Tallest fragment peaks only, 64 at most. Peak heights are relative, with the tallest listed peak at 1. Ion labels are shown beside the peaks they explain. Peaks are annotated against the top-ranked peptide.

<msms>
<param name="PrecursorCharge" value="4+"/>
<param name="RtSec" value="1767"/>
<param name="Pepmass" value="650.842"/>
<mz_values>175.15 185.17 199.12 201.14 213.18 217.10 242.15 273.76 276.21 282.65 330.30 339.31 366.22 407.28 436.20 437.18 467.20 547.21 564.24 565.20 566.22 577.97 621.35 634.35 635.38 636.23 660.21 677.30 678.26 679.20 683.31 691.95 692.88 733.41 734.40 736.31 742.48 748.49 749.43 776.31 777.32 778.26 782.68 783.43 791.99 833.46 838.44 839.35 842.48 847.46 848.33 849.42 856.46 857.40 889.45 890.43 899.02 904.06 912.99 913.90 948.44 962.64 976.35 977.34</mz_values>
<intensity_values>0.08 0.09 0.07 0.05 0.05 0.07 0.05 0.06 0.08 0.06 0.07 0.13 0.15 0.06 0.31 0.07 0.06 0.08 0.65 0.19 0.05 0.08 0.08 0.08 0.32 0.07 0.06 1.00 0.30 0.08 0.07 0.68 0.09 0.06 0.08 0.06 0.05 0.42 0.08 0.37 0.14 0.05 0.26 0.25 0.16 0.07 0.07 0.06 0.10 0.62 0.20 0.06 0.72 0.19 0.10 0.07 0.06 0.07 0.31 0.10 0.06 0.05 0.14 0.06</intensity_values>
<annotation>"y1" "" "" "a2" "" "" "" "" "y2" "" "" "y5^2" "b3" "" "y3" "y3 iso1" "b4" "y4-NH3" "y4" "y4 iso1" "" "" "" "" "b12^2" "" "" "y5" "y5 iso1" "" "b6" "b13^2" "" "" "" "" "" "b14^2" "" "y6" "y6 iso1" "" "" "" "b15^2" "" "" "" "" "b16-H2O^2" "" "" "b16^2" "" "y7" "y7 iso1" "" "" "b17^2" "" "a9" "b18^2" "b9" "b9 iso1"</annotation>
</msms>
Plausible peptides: {"DIHTDTVGHPPVLISELVLQC(cam)TR": 0.99}
Modifications: carbamidomethylation on C21 | Calculated monoisotopic mass: 2599.3428 Da | Explained intensity: 71% | Backbone bonds with an ion: 15 of 22 | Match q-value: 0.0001 | Observed mass: 2599.339 Da | Stretches of unproven order: D1-H3, D5-T6, V7-H9, P10-V12

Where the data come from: The study's record names Drosophila melanogaster and Homo sapiens. Recorded for this sample: strain: S2. Proteins were subjected to digestion with trypsin. MS used: Orbitrap Fusion. Expect fragment mass errors of up to 0.5 m/z.